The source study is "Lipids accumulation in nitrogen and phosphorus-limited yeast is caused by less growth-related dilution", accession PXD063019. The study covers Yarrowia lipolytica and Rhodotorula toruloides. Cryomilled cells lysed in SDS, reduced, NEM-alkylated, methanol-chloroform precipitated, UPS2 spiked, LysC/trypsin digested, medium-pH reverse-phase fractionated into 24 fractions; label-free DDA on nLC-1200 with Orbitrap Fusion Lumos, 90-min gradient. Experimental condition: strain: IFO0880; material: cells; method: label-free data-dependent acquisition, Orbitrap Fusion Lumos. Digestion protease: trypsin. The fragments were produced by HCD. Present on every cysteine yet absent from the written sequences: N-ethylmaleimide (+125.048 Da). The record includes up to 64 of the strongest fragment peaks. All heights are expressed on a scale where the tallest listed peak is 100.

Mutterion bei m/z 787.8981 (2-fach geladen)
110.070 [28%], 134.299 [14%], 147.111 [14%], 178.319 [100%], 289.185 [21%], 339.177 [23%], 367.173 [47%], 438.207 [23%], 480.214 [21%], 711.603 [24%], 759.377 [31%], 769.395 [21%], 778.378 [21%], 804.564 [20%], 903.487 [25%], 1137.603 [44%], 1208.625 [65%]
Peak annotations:
ion	m/z
y1	147.111
y3	289.185
y9	903.487
y11	1137.603
y12	1208.625
b4	367.173
b5	438.207
a4	339.177
imm H	110.070
Peptide: SAAHASFSNATLQAAK 0.90
Calculated monoisotopic mass: 1573.7849 Da
Precursor mass error: -2.0 ppm
Matched intensity: 53%
Backbone bonds with an ion: 5 of 15
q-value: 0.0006
Observed mass: 1573.782 Da
Cleavage: one end was not made by the enzyme
Residues the ladder does not order: S1-H4, S6-F7, S8-Q13